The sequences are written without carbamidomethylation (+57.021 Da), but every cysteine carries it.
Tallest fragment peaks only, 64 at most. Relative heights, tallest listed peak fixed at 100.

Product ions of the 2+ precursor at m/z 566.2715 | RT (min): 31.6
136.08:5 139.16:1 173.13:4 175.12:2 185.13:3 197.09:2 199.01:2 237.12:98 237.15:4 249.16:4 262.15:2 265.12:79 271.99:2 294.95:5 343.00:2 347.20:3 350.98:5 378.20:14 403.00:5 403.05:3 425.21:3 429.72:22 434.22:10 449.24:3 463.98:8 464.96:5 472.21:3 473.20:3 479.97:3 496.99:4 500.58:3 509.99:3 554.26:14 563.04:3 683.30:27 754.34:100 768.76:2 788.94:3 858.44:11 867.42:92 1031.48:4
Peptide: TYIAEEYSR [99%]
Molecular formula: C50H74N12O18; Monoisotopic mass: 1130.5244 Da; Precursor error: +3.6 ppm; From protein: DNA replication licensing factor MCM3 (MCM3, P25205); Location: 588-596; Organism: Homo sapiens
Fragment assignments: y6 at 754.34, a2 at 237.12, y7 at 867.42, b2 at 265.12, y5 at 683.30, y4 at 554.26, b3 at 378.20, y7^2 at 434.22, imm Y at 136.08, b4 at 449.24, y3 at 425.21, int(IA) at 185.13, y1 at 175.12, y2 at 262.15

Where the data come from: Species sampled: Homo sapiens. Fragmentation by HCD.